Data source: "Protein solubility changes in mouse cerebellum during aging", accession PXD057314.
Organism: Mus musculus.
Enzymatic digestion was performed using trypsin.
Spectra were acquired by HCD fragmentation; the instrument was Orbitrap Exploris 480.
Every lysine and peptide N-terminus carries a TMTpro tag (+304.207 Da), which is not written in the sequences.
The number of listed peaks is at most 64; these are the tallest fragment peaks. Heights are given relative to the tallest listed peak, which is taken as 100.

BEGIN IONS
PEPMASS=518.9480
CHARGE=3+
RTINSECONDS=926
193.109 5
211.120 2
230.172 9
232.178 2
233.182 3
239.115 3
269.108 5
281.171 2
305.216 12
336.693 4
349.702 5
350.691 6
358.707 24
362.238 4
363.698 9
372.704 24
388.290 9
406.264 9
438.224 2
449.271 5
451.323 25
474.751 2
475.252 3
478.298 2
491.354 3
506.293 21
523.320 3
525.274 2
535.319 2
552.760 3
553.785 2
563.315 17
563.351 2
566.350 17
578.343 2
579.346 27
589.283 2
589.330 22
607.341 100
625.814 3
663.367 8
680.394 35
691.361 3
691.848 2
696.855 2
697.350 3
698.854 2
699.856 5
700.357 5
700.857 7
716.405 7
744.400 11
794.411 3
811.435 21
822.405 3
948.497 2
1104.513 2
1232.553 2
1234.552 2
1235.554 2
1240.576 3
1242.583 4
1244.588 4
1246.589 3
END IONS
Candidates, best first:
  GSGTHMNDK (very strong, 99%)
Modifications: only the fixed ones | Formula: C52[13C]14H109N15[15N]4O21S | Calculated mass: 1553.8117 Da | Share of listed intensity explained: 70% | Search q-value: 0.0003 | Protein's organism: Mus musculus | Measured neutral mass: 1553.822 Da | Stretches of unproven order: none
Labelled peaks:
mz,ion
607.341,b4
680.394,y3
579.346,a4
451.323,y1
372.704,b5^2+
589.330,b4-18
811.435,y4
506.293,b3
566.350,y2
305.216,cleaved tag
744.400,b5
363.698,b5-18^2+
663.367,y3-17
716.405,a5
269.108,internal-HM
449.271,b2
362.238,b1
239.115,internal-TH
552.760,b8^2+
794.411,y4-17
475.252,y5^2+ isotope
474.751,y5^2+
438.224,b6^2+
1104.513,b8
525.274,y6^2+
948.497,y5
478.298,a3
553.785,y7^2+
211.120,internal-TH-28